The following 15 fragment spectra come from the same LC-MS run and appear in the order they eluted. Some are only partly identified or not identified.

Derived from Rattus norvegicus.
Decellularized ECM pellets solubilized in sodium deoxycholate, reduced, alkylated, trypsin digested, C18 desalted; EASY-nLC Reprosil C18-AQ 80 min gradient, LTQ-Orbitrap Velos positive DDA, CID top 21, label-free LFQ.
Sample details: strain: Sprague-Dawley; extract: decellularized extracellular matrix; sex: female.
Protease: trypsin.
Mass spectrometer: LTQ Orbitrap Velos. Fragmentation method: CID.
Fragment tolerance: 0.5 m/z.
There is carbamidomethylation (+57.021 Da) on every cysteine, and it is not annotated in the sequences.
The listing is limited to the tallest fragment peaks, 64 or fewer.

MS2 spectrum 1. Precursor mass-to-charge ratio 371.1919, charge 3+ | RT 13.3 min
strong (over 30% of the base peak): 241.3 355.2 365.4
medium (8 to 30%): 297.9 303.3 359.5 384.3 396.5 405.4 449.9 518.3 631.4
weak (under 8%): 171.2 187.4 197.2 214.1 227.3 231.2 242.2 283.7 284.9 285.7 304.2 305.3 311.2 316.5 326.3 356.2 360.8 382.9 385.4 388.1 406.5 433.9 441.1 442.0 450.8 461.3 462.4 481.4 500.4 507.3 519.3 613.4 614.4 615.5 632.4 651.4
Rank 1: GRP[+15.9949]GPP[+15.9949]GSAGAR - fair
Observed mass: 1110.554 Da
Marked peaks: y3 (303.3), y5 (461.3), y5++ (231.2), y6 (518.3), y7 (631.4), y10++ (449.9), b4 (384.3), b5++ (241.3), b6++ (297.9), b7 (651.4), b7++ (326.3), b9++ (405.4), y7-H2O (613.4), b8-H2O++ (360.8), b9-H2O++ (396.5), b4 13C (385.4), y5 13C (462.4), y6 13C (519.3), y7 13C (632.4)

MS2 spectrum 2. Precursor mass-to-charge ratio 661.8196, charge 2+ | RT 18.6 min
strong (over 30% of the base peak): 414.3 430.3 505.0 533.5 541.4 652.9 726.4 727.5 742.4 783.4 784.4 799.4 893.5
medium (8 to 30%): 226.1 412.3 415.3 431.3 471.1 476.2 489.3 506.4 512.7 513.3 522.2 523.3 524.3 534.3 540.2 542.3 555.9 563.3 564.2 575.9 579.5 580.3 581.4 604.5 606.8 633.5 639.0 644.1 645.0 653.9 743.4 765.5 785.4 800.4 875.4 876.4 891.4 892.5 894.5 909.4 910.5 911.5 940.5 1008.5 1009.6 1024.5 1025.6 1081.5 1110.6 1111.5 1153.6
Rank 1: GPSGP[+15.9949]QGPSGAP[+15.9949]GPK - tentative; GPSGPQGPSGAP[+15.9949]GP[+15.9949]K - speculative; GP[+15.9949]SGPQGPSGAP[+15.9949]GPK - speculative
Observed mass: 1321.625 Da
Marked peaks for the leading candidate: y4 (414.3), y6 (542.3), y8 (726.4), y9 (783.4), y10 (911.5), y11 (1024.5), y11++ (512.7), y12 (1081.5), y12++ (541.4), y14++ (633.5), b5 (412.3), b6 (540.2), b11 (909.4), y2-H2O (226.1), y6-H2O (524.3), b6-H2O (522.2), b7-NH3 (580.3), b11-H2O (891.4), b11-NH3 (892.5), prec-H2O++ (652.9), y4 13C (415.3), y8 13C (727.5), y9 13C (784.4), b11 13C (910.5), y11 13C (1025.6)

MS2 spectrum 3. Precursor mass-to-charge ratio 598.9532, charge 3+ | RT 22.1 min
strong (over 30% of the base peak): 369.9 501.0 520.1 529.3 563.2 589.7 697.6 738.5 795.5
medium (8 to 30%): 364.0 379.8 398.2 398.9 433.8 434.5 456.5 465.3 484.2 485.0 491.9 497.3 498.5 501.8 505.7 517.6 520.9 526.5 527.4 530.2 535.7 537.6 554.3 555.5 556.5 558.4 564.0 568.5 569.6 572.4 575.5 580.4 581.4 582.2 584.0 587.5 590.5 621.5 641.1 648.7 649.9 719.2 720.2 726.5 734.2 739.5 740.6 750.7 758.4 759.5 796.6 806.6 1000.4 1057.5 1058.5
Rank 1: GASGDRGEAGAAGPSGPAGPR - good
Source protein: Collagen alpha-2(I) chain (Col1a2, P02466)
Observed mass: 1793.838 Da
Marked peaks: y5 (497.3), y6 (554.3), y8 (738.5), y8++ (369.9), y9 (795.5), y10++ (433.8), b11++ (465.3), b12 (1000.4), b12++ (501.0), b13 (1057.5), b13++ (529.3), b15++ (621.5), b16++ (649.9), y8 13C (739.5), y9 13C (796.6), b13 13C (1058.5)

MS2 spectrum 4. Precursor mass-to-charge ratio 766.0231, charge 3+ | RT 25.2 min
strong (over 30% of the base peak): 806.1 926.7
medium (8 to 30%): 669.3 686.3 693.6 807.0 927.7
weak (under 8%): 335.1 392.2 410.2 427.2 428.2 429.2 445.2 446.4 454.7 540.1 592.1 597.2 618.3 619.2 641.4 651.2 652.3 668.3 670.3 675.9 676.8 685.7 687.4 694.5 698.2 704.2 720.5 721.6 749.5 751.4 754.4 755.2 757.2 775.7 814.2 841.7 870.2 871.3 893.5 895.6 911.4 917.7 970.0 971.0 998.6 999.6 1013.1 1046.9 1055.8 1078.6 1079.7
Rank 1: GENGSP[+15.9949]GAPGAP[+15.9949]GHP[+15.9949]GPP[+15.9949]GPVGPSGK - tentative; GENGSP[+15.9949]GAPGAP[+15.9949]GHP[+15.9949]GP[+15.9949]PGPVGPSGK - speculative; GENGSP[+15.9949]GAP[+15.9949]GAPGHP[+15.9949]GPP[+15.9949]GPVGPSGK - speculative
Observed mass: 2295.047 Da
Marked peaks for the leading candidate: y12 (1078.6), y15++ (693.6), y18++ (806.1), y19++ (841.7), y20++ (870.2), y22++ (970.0), y23++ (998.6), b8 (686.3), b11 (911.4), b8-H2O (668.3), b8-NH3 (669.3), y21++ or b21++ (926.7), b8-NH3 13C (670.3), b8 13C (687.4), y12 13C (1079.7)

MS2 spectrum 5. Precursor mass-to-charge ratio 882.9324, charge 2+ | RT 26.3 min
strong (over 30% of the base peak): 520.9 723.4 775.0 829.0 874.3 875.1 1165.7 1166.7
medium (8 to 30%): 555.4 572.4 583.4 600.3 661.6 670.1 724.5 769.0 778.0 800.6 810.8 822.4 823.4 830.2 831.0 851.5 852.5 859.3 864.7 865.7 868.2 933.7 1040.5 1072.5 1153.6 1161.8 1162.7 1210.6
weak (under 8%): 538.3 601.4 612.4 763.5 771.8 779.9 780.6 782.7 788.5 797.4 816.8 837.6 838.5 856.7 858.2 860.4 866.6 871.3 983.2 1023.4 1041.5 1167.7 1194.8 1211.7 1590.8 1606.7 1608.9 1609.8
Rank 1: RGSP[+15.9949]GEP[+15.9949]GSAGPAGPP[+15.9949]GLR - speculative
Observed mass: 1763.850 Da
Marked peaks: y5 (555.4), y6 (612.4), y8 (780.6), y9 (837.6), y13 (1165.7), y18 (1608.9), b6 (600.3), b13 (1153.6), b14 (1210.6), y5-NH3 (538.3), y8-NH3 (763.5), a6 (572.4), b6-NH3 or y13++ (583.4), prec-H2O++ (874.3), b6 13C (601.4), y13 13C (1166.7), b14 13C (1211.7), y18 13C (1609.8)

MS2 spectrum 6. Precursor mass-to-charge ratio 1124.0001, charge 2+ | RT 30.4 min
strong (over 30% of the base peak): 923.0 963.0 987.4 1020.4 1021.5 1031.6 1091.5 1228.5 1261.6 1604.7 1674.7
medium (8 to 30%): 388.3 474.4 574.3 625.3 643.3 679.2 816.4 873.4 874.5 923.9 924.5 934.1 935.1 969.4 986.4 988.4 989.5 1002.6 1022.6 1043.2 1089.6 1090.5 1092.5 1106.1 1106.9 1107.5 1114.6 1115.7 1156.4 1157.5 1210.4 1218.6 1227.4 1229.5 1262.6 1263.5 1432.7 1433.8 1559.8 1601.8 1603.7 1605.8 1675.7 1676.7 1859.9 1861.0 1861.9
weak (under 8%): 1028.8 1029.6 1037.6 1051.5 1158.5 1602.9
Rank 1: GEHGPP[+15.9949]GPAGFP[+15.9949]GAP[+15.9949]GQNGEP[+15.9949]GAK - speculative
Observed mass: 2245.986 Da
Marked peaks: y4 (388.3), y6 (574.3), y10 (986.4), y12 (1114.6), y20++ (934.1), b11 (1020.4), b14 (1261.6), b17 (1559.8), b20 (1859.9), b21++ (987.4), y10-NH3 (969.4), b11-H2O (1002.6), b9 or y8 (816.4), y9 or b10 (873.4), b11 13C (1021.5), b14 13C (1262.6)

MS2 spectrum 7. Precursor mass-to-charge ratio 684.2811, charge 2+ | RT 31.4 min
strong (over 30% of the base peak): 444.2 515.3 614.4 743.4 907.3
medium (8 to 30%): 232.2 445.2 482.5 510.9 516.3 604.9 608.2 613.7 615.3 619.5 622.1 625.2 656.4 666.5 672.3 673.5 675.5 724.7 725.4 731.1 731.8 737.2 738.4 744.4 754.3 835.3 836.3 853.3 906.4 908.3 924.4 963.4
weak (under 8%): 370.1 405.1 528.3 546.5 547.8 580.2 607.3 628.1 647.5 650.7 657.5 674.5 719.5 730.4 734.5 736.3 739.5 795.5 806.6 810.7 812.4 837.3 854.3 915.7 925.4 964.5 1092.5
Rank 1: CN[+0.9840]EGYEVAPDGR - firm
Source protein: Fibrillin-1 (Fbn1, A6HPX0)
Observed mass: 1366.548 Da
Marked peaks: y2 (232.2), y4 (444.2), y5 (515.3), y6 (614.4), y7 (743.4), y8 (906.4), y9 (963.4), y9++ (482.5), y10 (1092.5), b3 (405.1), b5 (625.2), b6 (754.3), b7 (853.3), b8 (924.4), b5-H2O (607.3), b5-NH3 (608.2), b6-H2O (736.3), b6-NH3 (737.2), b7-H2O (835.3), b7-NH3 (836.3), b8-NH3 (907.3), prec-H2O++ (675.5), y4 13C (445.2), y5 13C (516.3), y6 13C (615.3), y7 13C (744.4), b7-NH3 13C (837.3), b7 13C (854.3), b8-NH3 13C (908.3), b8 13C (925.4), y9 13C (964.5)

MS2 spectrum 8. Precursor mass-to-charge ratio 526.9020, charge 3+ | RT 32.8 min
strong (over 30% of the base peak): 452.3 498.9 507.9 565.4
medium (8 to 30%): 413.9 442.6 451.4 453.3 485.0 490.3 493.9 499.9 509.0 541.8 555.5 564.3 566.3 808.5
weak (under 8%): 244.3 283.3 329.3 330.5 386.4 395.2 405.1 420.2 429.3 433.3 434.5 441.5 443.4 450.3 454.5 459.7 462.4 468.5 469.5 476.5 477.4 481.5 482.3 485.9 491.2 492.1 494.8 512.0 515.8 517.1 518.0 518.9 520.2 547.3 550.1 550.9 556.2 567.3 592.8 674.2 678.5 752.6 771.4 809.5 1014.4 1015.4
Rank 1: no confident match
Observed mass: 1577.684 Da

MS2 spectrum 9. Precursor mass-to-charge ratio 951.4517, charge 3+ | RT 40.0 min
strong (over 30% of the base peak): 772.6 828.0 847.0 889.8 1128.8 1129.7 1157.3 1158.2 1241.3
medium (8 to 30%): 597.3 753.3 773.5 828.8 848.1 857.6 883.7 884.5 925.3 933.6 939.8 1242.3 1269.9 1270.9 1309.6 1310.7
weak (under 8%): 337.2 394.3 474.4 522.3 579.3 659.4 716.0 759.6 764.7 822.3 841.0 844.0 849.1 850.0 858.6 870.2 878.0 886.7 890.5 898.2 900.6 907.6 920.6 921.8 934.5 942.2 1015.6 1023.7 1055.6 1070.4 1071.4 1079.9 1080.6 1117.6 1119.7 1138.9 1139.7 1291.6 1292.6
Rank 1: GEQGPAGPP[+15.9949]GFQGLP[+15.9949]GP[+15.9949]SGTAGEVGKP[+15.9949]GER - tentative
Observed mass: 2851.333 Da
Marked peaks: y4 (474.4), y6 (659.4), y10 (1015.6), y15++ (716.0), y16++ (772.6), y18++ (857.6), y21++ (1023.7), y23++ (1128.8), y24++ (1157.3), y26++ (1241.3), y26+++ (828.0), y27++ (1269.9), y27+++ (847.0), y28+++ (889.8), b7 (597.3), b14 (1309.6), y28-H2O+++ (883.7), b6-H2O (522.3), b7-H2O (579.3), b14-H2O (1291.6), b14 13C (1310.7)

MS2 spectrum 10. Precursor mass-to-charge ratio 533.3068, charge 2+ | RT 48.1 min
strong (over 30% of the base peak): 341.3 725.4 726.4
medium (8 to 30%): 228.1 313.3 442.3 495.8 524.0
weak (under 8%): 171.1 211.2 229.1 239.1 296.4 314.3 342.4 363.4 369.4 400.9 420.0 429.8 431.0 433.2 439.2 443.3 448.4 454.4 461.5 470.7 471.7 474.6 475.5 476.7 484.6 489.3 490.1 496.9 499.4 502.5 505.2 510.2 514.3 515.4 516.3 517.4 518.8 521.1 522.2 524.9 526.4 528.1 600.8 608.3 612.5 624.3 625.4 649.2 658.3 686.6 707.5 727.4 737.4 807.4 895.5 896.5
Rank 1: GIGLP[+15.9949]GLP[+15.9949]GPR - fair
Observed mass: 1064.599 Da
Marked peaks: y4 (442.3), y6 (612.5), y7 (725.4), y9 (895.5), y9++ (448.4), b2 (171.1), b3 (228.1), b4 (341.3), b5 (454.4), b7 (624.3), b8 (737.4), a4 (313.3), y4 13C (443.3), b7 13C (625.4), y7 13C (726.4), y9 13C (896.5)

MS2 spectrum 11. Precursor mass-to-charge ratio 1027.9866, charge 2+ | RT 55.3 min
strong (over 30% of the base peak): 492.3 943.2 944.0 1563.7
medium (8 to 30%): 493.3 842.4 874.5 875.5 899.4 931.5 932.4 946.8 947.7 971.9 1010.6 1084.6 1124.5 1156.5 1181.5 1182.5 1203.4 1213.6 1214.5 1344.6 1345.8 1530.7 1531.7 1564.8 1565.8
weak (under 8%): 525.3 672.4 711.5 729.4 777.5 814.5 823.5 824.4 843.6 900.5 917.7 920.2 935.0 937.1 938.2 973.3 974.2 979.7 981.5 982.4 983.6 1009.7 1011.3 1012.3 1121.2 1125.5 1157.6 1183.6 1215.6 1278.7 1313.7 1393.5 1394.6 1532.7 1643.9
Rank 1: GLP[+15.9949]GALGEMGPQGPP[+15.9949]GDP[+15.9949]GFR - fair
Observed mass: 2053.959 Da
Marked peaks: y4 (492.3), y7 (777.5), y8 (874.5), y9 (931.5), y11 (1156.5), y12 (1213.6), y13 (1344.6), y15 (1530.7), y16 (1643.9), y19++ (943.2), b6 (525.3), b9 (842.4), b10 (899.4), b12 (1124.5), b13 (1181.5), b14 (1278.7), b17 (1563.7), b9-H2O (824.4), a9 (814.5), y4 13C (493.3), b9 13C (843.6), y8 13C (875.5), b10 13C (900.5), b12 13C (1125.5), y11 13C (1157.6), b13 13C (1182.5), y12 13C (1214.5), y15 13C (1531.7), b17 13C (1564.8)

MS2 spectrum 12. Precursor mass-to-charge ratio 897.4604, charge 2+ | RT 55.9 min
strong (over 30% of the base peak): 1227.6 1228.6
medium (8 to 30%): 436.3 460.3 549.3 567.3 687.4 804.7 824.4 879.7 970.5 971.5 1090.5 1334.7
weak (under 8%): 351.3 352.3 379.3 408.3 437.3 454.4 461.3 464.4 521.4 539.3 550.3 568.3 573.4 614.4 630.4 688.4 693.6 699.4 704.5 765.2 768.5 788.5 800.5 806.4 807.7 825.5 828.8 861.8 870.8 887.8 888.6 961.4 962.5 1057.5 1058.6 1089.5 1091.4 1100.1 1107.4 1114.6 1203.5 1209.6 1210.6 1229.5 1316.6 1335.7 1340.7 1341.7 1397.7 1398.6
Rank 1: EGPLGLP[+15.9949]GSP[+15.9949]GLGGLP[+15.9949]GDR - fair
Observed mass: 1792.906 Da
Marked peaks: y4 (460.3), y5 (573.4), y6 (630.4), y7 (687.4), y8 (800.5), y10 (970.5), y12 (1114.6), y13 (1227.6), y13++ (614.4), y14 (1340.7), y15 (1397.7), y15++ (699.4), y17++ (804.7), b6 (567.3), b9 (824.4), b15 (1334.7), y13-H2O (1209.6), b4-H2O (379.3), b5-H2O (436.3), b6-H2O (549.3), b9-H2O (806.4), b12-H2O (1089.5), b15-H2O (1316.6), a6 (539.3), prec-H2O++ (888.6), b5-H2O 13C (437.3), y4 13C (461.3), b6 13C (568.3), y7 13C (688.4), b9 13C (825.5), y10 13C (971.5), y13 13C (1228.6), b15 13C (1335.7), y14 13C (1341.7), y15 13C (1398.6)

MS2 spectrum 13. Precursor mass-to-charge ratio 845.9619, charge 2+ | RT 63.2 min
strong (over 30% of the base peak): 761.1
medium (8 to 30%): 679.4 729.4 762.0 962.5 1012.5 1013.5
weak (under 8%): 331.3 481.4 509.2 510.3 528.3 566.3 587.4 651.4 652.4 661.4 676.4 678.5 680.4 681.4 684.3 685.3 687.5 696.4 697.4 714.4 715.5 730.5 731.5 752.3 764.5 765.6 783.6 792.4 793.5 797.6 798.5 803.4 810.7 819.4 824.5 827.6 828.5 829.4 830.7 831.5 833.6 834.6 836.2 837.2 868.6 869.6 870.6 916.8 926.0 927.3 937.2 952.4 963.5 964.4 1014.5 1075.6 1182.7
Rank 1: GLP[+15.9949]GPAGLP[+15.9949]GIP[+15.9949]GIDGVR - speculative; GLPGP[+15.9949]AGLP[+15.9949]GIP[+15.9949]GIDGVR - speculative
Observed mass: 1689.909 Da
Marked peaks for the leading candidate: y3 (331.3), y7 (729.4), y10 (1012.5), y12 (1182.7), y16++ (761.1), b6 (509.2), b8 (679.4), b9 (792.4), b11 (962.5), y8-H2O (824.5), b8-H2O (661.4), a8 (651.4), b6 13C (510.3), b8 13C (680.4), y7 13C (730.5), b11 13C (963.5), y10 13C (1013.5)

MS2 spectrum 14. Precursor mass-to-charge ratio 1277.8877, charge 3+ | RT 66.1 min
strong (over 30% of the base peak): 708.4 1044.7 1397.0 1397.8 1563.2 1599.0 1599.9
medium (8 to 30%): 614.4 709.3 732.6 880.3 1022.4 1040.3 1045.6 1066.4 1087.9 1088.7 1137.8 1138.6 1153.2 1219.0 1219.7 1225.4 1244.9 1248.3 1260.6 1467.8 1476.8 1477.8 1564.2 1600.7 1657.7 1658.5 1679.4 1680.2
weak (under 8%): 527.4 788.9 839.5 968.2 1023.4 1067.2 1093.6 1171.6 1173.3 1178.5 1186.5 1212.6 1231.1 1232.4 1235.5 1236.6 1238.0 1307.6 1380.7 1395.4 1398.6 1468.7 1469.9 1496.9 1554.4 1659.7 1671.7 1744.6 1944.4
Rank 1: EGECCPFCPEEYVSPDAEVIGVEGPKGDP[+15.9949]GPQGPR - speculative; EGECCPFCPEEYVSPDAEVIGVEGP[+15.9949]KGDPGPQGPR - speculative
Observed mass: 3830.641 Da
Marked peaks for the leading candidate: y8 (839.5), y12 (1178.5), y13 (1307.6), y15++ (732.6), y21++ (1044.7), y22++ (1087.9), y23++ (1137.8), y24++ (1219.0), y27++ (1397.0), y28++ (1476.8), y30++ (1599.0), y30+++ (1066.4), y32+++ (1173.3), b7 (880.3), b8 (1040.3), b11 (1395.4), b13 (1657.7), b14 (1744.6), y28-H2O++ (1467.8), b8-H2O (1022.4), b8-H2O 13C (1023.4)

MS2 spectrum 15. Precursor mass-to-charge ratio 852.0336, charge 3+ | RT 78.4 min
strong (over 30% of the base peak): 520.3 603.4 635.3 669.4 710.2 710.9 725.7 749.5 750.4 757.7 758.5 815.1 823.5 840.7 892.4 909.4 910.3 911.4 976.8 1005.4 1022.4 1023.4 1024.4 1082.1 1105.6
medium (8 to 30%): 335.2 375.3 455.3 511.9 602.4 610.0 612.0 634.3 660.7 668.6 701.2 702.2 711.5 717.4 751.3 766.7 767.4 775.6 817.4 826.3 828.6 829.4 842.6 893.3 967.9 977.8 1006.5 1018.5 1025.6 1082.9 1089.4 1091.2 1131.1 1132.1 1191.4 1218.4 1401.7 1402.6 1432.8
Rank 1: NCVDIN[+0.9840]ECVLNSLLCDNGQCR - tentative; N[+0.9840]CVDINECVLNSLLCDNGQCR - tentative
Source protein: Fibrillin-1 (Fbn1, A6HPX0)
Observed mass: 2553.079 Da
Marked peaks for the leading candidate: y2 (335.2), y4 (520.3), y5 (634.3), y6 (749.5), y6++ (375.3), y7 (909.4), y7++ (455.3), y8 (1022.4), y8++ (511.9), y10++ (612.0), y12++ (725.7), y16++ (976.8), y18++ (1091.2), b5 (602.4), b6 (717.4), b9 (1105.6), b10 (1218.4), b10++ (610.0), b12++ (710.2), b14++ (823.5), b7-NH3 (829.4)